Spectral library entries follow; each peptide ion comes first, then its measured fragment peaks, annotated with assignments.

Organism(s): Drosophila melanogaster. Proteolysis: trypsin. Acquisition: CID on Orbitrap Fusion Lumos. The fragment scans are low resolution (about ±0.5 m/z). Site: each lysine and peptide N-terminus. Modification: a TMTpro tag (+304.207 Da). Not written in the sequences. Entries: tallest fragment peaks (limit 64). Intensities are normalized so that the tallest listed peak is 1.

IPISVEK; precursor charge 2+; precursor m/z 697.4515
-----
  304.27 -> I=0.01
  305.24 -> I=0.08
  389.35 -> I=0.01
  390.32 -> I=0.21 a1
  391.27 -> I=0.02
  417.45 -> I=0.02
  418.34 -> I=0.65 b1
  419.25 -> I=0.06 b1 isotope
  451.36 -> I=0.09 y1
  467.34 -> I=0.01
  488.91 -> I=0.01
  504.41 -> I=0.01
  550.35 -> I=0.03
  566.32 -> I=0.01
  580.40 -> I=0.06 y2
  628.40 -> I=0.06 b3
  651.40 -> I=0.02
  652.30 -> I=0.01
  653.41 -> I=0.03
  665.40 -> I=0.27
  666.24 -> I=0.01
  667.40 -> I=0.01
  669.45 -> I=0.04
  670.43 -> I=0.01
  671.31 -> I=0.01
  675.61 -> I=0.02
  679.42 -> I=0.11 y3
  680.44 -> I=0.03 y3 isotope
  688.52 -> I=0.05 precursor-H2O++
  689.45 -> I=0.01
  715.62 -> I=0.01
  741.40 -> I=0.02
  742.46 -> I=0.01
  766.49 -> I=0.11 y4
  767.46 -> I=0.02 y4 isotope
  796.56 -> I=0.01
  802.51 -> I=0.01
  814.49 -> I=0.03 b5
  817.44 -> I=0.01
  820.45 -> I=0.01
  943.60 -> I=0.03 b6
  944.65 -> I=0.01 b6 isotope
  958.56 -> I=0.02
  975.59 -> I=0.02
  976.62 -> I=1.00 y6
  977.61 -> I=0.24 y6 isotope
  978.52 -> I=0.02
  1089.75 -> I=0.01
  1164.69 -> I=0.02
  1232.82 -> I=0.04
  1233.79 -> I=0.07
  1234.76 -> I=0.04
  1235.74 -> I=0.03
  1236.80 -> I=0.06
  1237.81 -> I=0.06
  1238.75 -> I=0.02
  1239.78 -> I=0.02
-----
Match probability: 95%

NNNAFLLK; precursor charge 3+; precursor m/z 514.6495
-----
  282.76 -> I=0.02
  320.33 -> I=0.03
  324.30 -> I=0.03 b3++
  336.34 -> I=0.01
  339.32 -> I=0.08 y3++
  359.74 -> I=0.09 b4++
  388.30 -> I=0.02
  412.87 -> I=0.08 y4++
  433.30 -> I=0.34 b5++ or y1-H2O
  447.24 -> I=0.01
  450.34 -> I=0.05
  451.36 -> I=0.80 y1
  452.37 -> I=0.08 y1 isotope
  453.48 -> I=0.02
  475.88 -> I=0.02
  481.57 -> I=0.01
  488.62 -> I=0.01
  489.93 -> I=1.00 b6++
  496.39 -> I=0.02
  505.67 -> I=0.04 y6++
  508.66 -> I=0.02 precursor-H2O+++
  545.70 -> I=0.04
  546.44 -> I=1.00 b7++ or y2-H2O
  547.42 -> I=0.02
  563.45 -> I=0.02
  564.43 -> I=0.56 y2
  565.33 -> I=0.08 y2 isotope
  677.54 -> I=0.15 y3
  678.50 -> I=0.03 y3 isotope
  718.38 -> I=0.09 b4
  719.42 -> I=0.03 b4 isotope
  824.52 -> I=0.02 y4
  864.53 -> I=0.01
  865.42 -> I=0.13 b5
  866.45 -> I=0.05 b5 isotope
  867.47 -> I=0.02
  868.43 -> I=0.01
  871.51 -> I=0.01
  978.55 -> I=0.04 b6
  979.46 -> I=0.02 b6 isotope
-----
Match probability: 99%

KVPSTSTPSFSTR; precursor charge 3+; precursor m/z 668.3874
-----
  305.25 -> I=0.03
  355.43 -> I=0.05
  369.30 -> I=0.25 b1++
  404.84 -> I=0.16
  418.94 -> I=0.66 b2++
  419.91 -> I=0.03
  510.82 -> I=0.09 b4++
  552.32 -> I=0.03
  560.58 -> I=0.03
  561.50 -> I=0.06
  579.93 -> I=0.03
  583.70 -> I=0.03
  584.91 -> I=0.05
  588.69 -> I=0.03
  605.25 -> I=0.04
  616.25 -> I=0.03
  636.76 -> I=0.04
  638.15 -> I=0.04
  641.62 -> I=0.03
  646.42 -> I=0.05
  650.50 -> I=0.19
  652.62 -> I=0.03
  653.90 -> I=0.12
  655.54 -> I=0.16 b7++
  656.91 -> I=0.06
  659.11 -> I=0.04
  659.87 -> I=0.12
  661.70 -> I=0.03
  662.61 -> I=0.16 precursor-H2O+++
  676.33 -> I=0.03
  677.49 -> I=0.03
  680.23 -> I=0.03
  694.37 -> I=0.10 y6
  695.43 -> I=0.04 y6 isotope
  747.67 -> I=0.07 b9++
  795.35 -> I=0.05 y7
  812.28 -> I=0.03
  821.18 -> I=0.03 b10++
  836.62 -> I=0.04 b2
  864.85 -> I=0.03
  882.44 -> I=0.06 y8
  884.65 -> I=0.03
  886.40 -> I=0.09
  887.28 -> I=0.08
  888.12 -> I=0.03
  906.66 -> I=0.03
  913.46 -> I=0.05
  915.18 -> I=0.07 b12++
  915.99 -> I=0.05
  921.87 -> I=0.72
  922.70 -> I=0.83
  923.79 -> I=1.00
  924.68 -> I=0.50
  925.69 -> I=0.18
  936.06 -> I=0.03
  936.73 -> I=0.04
  937.44 -> I=0.05
  938.24 -> I=0.04
  983.47 -> I=0.06 y9
  1167.61 -> I=0.44 y11
  1168.58 -> I=0.32 y11 isotope
  1169.56 -> I=0.09
  1266.66 -> I=0.04 y12
  1267.63 -> I=0.03 y12 isotope
-----
Match probability: 99%